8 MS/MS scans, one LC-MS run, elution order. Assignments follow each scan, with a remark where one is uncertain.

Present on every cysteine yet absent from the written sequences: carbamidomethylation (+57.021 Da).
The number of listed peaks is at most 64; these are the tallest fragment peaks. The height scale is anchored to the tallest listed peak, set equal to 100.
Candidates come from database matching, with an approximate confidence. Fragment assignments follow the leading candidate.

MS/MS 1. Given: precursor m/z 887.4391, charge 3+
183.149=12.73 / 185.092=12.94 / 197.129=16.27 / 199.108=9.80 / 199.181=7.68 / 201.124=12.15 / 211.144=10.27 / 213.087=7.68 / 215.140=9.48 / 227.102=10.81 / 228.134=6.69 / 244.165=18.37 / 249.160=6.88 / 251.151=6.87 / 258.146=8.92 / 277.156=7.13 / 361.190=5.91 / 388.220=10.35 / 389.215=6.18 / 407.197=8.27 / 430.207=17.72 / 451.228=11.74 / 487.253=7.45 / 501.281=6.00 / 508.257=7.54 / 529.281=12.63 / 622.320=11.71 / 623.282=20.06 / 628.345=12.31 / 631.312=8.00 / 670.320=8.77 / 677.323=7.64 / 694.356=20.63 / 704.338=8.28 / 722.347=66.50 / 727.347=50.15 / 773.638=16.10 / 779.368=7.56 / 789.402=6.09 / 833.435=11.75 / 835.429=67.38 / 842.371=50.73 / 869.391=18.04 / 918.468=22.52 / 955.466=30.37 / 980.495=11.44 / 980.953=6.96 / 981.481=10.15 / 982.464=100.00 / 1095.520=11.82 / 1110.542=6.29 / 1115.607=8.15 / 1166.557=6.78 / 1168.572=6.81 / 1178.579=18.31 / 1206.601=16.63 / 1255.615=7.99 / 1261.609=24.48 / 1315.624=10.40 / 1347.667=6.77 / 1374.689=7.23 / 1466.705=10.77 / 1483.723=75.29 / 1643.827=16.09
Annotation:
m/z 389.215: y4
m/z 430.207: int(PAFN)
m/z 508.257: b5
m/z 623.282: b6
m/z 670.320: y7
m/z 704.338: b7-H2O
m/z 722.347: b7
m/z 727.347: y8
m/z 835.429: b8
m/z 918.468: b9-CH4SO
m/z 982.464: b9
m/z 1178.579: b11
Match: LAGHEDVIM[Oxidation]PVPAFNVINGGSHAGNK
Assignment confidence: 90%
Precursor mass error: -8.3 ppm | Cleavages seen: 9 of 25

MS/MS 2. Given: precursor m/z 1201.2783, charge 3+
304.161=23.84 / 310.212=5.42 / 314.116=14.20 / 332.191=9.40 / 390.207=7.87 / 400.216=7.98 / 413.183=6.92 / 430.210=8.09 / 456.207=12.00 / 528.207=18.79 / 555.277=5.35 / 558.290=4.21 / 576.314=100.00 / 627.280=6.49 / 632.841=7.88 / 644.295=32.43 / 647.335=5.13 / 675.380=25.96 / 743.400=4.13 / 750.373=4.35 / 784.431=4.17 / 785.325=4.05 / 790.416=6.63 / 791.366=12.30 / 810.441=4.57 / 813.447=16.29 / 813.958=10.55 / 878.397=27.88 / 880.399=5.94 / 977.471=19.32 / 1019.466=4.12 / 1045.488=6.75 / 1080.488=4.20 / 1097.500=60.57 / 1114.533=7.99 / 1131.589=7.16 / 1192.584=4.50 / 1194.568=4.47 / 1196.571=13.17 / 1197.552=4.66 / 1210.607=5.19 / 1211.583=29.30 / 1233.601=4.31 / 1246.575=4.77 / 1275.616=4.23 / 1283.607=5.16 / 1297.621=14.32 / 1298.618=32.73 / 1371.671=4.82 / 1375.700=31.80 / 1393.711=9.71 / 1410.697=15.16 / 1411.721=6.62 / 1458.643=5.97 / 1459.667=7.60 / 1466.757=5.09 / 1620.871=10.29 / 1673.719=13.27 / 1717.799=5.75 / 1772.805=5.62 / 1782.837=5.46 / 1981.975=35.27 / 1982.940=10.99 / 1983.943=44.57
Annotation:
m/z 304.161: y2
m/z 310.212: int(PVI)
m/z 627.280: y5-NH3
m/z 644.295: y5
m/z 784.431: b7
m/z 791.366: y6
m/z 810.441: b16 2+
m/z 878.397: y7
m/z 977.471: y8
m/z 1097.500: y9-NH3
m/z 1114.533: y9
m/z 1194.568: y10-NH3
m/z 1211.583: y10
m/z 1275.616: y23-NH3 2+
m/z 1298.618: y11
m/z 1375.700: b14-H2O
m/z 1393.711: b14
m/z 1458.643: y12
m/z 1673.719: y14
m/z 1982.940: y17
Match: KVSCPVIGGHSGITILPVISQCSPHVSFPQDER
Assignment confidence: 90%
Precursor mass error: -1.4 ppm | Cleavages seen: 13 of 32

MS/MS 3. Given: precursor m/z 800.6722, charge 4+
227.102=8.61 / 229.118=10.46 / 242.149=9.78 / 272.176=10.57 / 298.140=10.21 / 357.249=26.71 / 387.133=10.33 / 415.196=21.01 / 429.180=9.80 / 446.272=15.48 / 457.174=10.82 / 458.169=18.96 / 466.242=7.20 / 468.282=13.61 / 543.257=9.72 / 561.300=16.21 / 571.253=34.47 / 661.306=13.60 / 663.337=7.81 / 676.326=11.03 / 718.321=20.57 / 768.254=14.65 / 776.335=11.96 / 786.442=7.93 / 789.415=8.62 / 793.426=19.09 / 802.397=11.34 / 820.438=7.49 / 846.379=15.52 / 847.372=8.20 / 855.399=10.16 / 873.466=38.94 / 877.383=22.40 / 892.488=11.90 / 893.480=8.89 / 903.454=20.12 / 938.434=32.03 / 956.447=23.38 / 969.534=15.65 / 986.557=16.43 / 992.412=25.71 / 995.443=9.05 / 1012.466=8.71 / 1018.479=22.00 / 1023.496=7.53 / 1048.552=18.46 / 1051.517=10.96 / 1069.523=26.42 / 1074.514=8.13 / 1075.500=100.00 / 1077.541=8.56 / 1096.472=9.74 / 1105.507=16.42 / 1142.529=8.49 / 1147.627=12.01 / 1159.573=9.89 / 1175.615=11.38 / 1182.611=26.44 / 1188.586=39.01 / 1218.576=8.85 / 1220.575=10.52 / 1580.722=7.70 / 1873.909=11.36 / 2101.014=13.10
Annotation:
m/z 357.249: y3
m/z 466.242: b4
m/z 468.282: y4-NH3
m/z 786.442: y7
m/z 793.426: b7
m/z 873.466: y8
m/z 892.488: b8
m/z 969.534: y9-NH3
m/z 986.557: y9
m/z 2101.014: b18
Match: INHTLVDVISLKPEHCEDILSSVDQPLK
Assignment confidence: 90%
Precursor mass error: +0.1 ppm | Cleavages seen: 8 of 27
Looks chimeric with: SFHPGTEVTILLLDTDGEEQAK [z=3] - b8 855.399, b9 956.447, y9 992.412, y10 1105.507, b11 1182.611

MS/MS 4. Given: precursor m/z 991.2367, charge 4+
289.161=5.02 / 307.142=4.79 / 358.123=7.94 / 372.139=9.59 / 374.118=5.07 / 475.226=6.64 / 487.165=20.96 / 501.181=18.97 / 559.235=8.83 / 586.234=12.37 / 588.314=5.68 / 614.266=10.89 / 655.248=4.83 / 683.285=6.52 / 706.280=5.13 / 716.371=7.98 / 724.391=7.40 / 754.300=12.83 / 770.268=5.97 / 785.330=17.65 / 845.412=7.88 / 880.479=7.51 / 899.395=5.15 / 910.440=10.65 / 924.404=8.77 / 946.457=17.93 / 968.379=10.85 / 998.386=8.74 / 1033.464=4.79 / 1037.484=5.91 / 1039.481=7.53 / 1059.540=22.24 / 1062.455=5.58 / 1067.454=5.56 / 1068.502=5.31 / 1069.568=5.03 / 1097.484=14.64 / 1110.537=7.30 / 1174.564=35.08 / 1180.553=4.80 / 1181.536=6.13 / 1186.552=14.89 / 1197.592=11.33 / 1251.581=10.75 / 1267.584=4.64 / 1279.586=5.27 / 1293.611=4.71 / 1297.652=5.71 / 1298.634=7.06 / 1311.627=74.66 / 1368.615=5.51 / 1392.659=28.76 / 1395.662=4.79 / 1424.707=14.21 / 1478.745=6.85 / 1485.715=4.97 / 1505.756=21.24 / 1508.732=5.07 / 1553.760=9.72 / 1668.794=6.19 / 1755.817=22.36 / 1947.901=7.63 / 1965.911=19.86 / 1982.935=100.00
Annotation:
m/z 289.161: y5 2+
m/z 724.391: y6
m/z 880.479: y8
m/z 1110.537: b9
m/z 1180.553: y21 2+
m/z 1197.592: y11
m/z 1392.659: b12
m/z 1505.756: b13
m/z 1553.760: y28-NH3 2+
Match: LISVHCERDPANIPWDKDGAEYVVESTGVFTTIDK
Assignment confidence: 60%
Alternatives: other (40%)

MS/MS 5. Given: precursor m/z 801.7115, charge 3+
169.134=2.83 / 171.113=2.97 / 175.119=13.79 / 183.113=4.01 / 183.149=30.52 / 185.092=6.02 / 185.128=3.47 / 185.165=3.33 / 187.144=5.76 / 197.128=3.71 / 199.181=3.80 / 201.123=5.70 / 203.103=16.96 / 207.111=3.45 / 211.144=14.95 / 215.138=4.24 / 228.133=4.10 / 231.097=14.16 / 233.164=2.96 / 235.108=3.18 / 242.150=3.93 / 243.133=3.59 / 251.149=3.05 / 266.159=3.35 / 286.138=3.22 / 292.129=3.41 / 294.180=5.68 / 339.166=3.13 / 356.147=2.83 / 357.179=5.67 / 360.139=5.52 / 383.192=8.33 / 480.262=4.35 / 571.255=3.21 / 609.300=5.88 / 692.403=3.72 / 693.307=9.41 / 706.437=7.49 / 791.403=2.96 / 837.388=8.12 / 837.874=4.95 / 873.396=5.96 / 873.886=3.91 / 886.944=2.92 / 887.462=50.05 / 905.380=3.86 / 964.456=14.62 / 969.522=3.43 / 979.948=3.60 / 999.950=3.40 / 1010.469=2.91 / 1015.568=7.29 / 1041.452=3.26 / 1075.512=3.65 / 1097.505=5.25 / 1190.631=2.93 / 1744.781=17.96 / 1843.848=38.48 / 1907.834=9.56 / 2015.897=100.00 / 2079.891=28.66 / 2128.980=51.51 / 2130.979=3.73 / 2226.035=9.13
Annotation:
m/z 175.119: y1
m/z 183.149: a2
m/z 211.144: b2
m/z 1744.781: y15-CH4SO
m/z 1843.848: y16-CH4SO
m/z 1907.834: y16
m/z 2015.897: y18-CH4SO
m/z 2079.891: y18
m/z 2128.980: y19-CH4SO
m/z 2226.035: y20-CH4SO
Match: LPIGDVATQFFADRDM[Oxidation]FCAGR
Assignment confidence: 60%
Alternatives: other (40%)

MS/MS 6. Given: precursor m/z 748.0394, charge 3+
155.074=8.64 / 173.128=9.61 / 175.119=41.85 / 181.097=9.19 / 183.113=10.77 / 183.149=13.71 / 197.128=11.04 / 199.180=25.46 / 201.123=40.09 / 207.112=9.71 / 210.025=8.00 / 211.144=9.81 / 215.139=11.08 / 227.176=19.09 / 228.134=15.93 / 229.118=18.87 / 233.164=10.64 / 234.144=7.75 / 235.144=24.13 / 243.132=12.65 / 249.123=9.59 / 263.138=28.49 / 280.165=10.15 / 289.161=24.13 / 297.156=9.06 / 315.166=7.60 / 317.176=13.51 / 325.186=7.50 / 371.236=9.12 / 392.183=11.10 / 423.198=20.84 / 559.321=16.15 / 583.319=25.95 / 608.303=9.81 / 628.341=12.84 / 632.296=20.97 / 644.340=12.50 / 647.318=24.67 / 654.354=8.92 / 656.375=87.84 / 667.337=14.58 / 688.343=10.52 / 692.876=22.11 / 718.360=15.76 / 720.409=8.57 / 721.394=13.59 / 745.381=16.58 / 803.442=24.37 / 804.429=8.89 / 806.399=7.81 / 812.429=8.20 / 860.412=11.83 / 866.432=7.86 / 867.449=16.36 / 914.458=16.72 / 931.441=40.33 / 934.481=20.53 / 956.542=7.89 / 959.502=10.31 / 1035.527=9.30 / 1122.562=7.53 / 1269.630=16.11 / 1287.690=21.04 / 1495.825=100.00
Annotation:
m/z 175.119: y1
m/z 235.144: a2
m/z 263.138: b2
m/z 289.161: y2
m/z 632.296: y5
m/z 745.381: y6
m/z 860.412: y7
m/z 931.441: y8
Match: VYVPTVFENYVADIEVDNR
Assignment confidence: 90%
Precursor mass error: +0.4 ppm | Cleavages seen: 7 of 18

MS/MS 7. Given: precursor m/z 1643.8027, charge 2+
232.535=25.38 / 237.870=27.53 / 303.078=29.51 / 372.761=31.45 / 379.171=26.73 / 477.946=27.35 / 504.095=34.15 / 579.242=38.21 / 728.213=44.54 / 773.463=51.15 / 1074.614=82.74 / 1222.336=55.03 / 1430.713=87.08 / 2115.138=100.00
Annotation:
m/z 579.242: b6
m/z 773.463: y6
m/z 1074.614: y9
Match: SAFDSAIAELDQLQDDSYKDSTLIMQLLR
Assignment confidence: 60%
Alternatives: other (40%)

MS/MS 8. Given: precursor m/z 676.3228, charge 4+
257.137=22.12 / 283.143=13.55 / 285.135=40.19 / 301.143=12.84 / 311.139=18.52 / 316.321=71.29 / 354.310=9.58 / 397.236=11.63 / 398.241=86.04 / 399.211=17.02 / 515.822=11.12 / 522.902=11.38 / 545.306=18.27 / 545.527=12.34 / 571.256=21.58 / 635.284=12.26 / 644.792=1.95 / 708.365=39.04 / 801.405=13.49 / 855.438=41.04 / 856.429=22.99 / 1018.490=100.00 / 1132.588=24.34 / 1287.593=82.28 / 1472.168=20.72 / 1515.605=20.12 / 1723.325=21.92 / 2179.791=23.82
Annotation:
m/z 257.137: a2
m/z 283.143: int(YF-CO)
m/z 285.135: b2
m/z 311.139: int(YF)
m/z 545.306: y4
m/z 571.256: b10-H2O 2+
m/z 635.284: b11-H2O 2+
m/z 708.365: y5
m/z 855.438: y6
m/z 1018.490: y7
m/z 1287.593: b11
Match: HFGSYVTHETQHFIYFYLQER
Assignment confidence: 90%
Precursor mass error: -3.4 ppm | Cleavages seen: 6 of 20

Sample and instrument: Organism(s): Schistosoma mansoni. Adult worms perfused from mice at 45 days, fixed in RNAlater, microdissected; sonicated, RapiGest denaturation, reduction/alkylation, trypsin digestion; nano-LC-MS/MS DDA on Q Exactive HF, Orbitrap Fusion (CID/HCD) or Q Exactive (geLC). Experimental condition: material: male head; time: adult, 45 days after mouse infection; sex: male. Enzyme used for proteolysis: trypsin.